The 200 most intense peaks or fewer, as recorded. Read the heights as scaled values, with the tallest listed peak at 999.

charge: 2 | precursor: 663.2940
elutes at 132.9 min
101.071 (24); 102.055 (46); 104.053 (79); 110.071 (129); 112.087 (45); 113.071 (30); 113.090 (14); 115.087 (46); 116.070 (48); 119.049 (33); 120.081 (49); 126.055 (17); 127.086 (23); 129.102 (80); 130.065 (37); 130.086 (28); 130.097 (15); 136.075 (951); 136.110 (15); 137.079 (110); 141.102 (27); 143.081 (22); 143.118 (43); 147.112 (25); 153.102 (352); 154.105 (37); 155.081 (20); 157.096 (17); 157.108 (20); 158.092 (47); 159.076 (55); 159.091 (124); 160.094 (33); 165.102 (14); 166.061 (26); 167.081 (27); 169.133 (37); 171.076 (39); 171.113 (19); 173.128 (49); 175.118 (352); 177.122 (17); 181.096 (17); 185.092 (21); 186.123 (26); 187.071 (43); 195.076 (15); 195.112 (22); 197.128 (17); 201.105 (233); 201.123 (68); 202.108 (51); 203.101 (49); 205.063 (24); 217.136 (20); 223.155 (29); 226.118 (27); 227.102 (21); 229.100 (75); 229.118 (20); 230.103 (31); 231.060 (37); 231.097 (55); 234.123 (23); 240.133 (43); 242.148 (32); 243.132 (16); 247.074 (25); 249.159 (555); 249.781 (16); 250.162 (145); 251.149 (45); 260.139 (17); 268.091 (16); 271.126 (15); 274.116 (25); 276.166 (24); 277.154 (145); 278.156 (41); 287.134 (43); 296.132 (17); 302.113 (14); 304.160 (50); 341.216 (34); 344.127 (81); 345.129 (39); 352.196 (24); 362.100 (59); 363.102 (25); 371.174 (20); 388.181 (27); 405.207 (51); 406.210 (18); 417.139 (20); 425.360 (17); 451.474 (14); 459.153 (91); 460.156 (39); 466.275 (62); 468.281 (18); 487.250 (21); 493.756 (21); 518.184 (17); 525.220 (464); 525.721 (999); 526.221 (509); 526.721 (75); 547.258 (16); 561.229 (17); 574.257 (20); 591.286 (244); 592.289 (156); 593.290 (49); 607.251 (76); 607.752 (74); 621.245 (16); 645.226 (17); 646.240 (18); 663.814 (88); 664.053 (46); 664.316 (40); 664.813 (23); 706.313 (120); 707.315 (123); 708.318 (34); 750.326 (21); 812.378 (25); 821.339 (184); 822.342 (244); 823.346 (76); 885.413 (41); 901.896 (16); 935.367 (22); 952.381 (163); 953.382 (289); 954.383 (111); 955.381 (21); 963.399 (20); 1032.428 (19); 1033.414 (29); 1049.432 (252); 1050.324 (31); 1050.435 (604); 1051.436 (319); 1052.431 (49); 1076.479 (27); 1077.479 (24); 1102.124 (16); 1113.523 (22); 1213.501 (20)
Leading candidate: IYPMDDWTER
Probability correct: 0.99
Modifications: none; Formula: C59H84N14O19S; Calculated mass: 1324.5758 Da; Precursor mass error: -1.8 ppm; Explained intensity: 46%; Cleavages seen: 8 of 9; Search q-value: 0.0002; Protein match: Uncharacterized protein (Bm1_09125, A8NSY6); Residues: 96-105
Fragment assignments: 102.055 is E immonium; 104.053 is M immonium; 112.087 is R-17 immonium; 136.075 is Y immonium; 137.079 is Y immonium iso1; 157.108 is y1-18; 158.092 is y1-17; 159.091 is W immonium; 160.094 is W immonium iso1; 175.118 is y1; 201.105 is int(PM-28); 202.108 is int(PM-28) iso1; 203.101 is int(TE-28); 229.100 is int(PM); 231.060 is int(DD); 231.097 is int(TE); 247.074 is int(MD); 249.159 is a2; 250.162 is a2 iso1; 274.116 is int(DW-28); 277.154 is b2; 278.156 is b2 iso1; 287.134 is y2-17; 302.113 is int(DW); 304.160 is y2; 344.127 is int(PMD); 345.129 is int(PMD) iso1; 362.100 is int(MDD); 363.102 is int(MDD) iso1; 388.181 is y3-17; 405.207 is y3; 406.210 is y3 iso1; 417.139 is int(DDW); 459.153 is int(PMDD); 460.156 is int(PMDD) iso1; 518.184 is int(DDWT); 525.220 is y8^2; 574.257 is y4-17; 591.286 is y4; 592.289 is y4 iso1; 593.290 is y4 iso2; 706.313 is y5; 821.339 is y6; 952.381 is y7; 1049.432 is y8

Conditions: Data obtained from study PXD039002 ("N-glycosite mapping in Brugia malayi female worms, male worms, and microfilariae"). The biological material was derived from Brugia malayi. The protease here was trypsin. Source instrument: Q Exactive.